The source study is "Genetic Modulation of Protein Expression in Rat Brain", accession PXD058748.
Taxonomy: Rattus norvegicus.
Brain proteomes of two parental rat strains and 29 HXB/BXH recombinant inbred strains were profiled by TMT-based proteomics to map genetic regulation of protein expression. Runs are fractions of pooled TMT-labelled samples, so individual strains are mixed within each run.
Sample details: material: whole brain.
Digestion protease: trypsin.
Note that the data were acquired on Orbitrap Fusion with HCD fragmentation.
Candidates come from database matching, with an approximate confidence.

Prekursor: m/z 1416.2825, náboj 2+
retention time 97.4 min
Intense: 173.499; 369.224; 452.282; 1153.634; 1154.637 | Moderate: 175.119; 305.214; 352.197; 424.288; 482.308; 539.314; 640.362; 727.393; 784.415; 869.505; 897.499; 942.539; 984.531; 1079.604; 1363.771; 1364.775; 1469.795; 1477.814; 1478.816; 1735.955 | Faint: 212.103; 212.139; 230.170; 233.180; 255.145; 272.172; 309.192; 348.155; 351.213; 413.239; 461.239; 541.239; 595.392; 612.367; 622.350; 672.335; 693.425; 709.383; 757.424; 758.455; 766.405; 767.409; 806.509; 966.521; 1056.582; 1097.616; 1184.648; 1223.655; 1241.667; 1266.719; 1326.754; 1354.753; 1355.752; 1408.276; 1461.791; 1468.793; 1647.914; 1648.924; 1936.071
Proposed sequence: (+304.21)-FSTSGLSISGLNPLPNPSYLLPPR
ID confidence: 0.99
Also possible: -
Modifications: a TMTpro tag on the N-terminus
Elemental formula: C124[13C]7H208N30[15N]2O37
Calculated monoisotopic mass: 2830.5554 Da
Cleavages seen: 22 of 23
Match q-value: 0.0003
Measured neutral mass: 2830.550 Da
Order not shown by the fragments: P17-S18
Interpreted peaks: 175.119 = y1, 212.103 = internal-NP, 255.145 = y2-NH3, 272.172 = y2, 305.214 = cleaved tag, 348.155 = internal-PSY, 351.213 = y3-H2O, 352.197 = y3-NH3, 369.224 = y3, 424.288 = a1, 452.282 = b1, 461.239 = internal-PSYL, 482.308 = y4, 539.314 = b2, 595.392 = y5, 612.367 = a3, 622.350 = b3-H2O, 640.362 = b3, 672.335 = internal-PNPSYL, 709.383 = b4-H2O, 727.393 = b4, 758.455 = y6, 766.405 = b5-H2O, 784.415 = b5, 869.505 = a6, 897.499 = b6, 942.539 = y8, 966.521 = b7-H2O, 984.531 = b7, 1056.582 = y9, 1079.604 = b8-H2O, 1097.616 = b8, 1153.634 = y10, 1154.637 = y10 isotope, 1184.648 = b9, 1223.655 = b10-H2O, 1241.667 = b10, 1266.719 = y11, 1326.754 = a11, 1354.753 = b11, 1355.752 = b11 isotope, 1363.771 = y12, 1364.775 = y12 isotope, 1468.793 = b12, 1469.795 = b12 isotope, 1477.814 = y13, 1478.816 = y13 isotope, 1647.914 = y15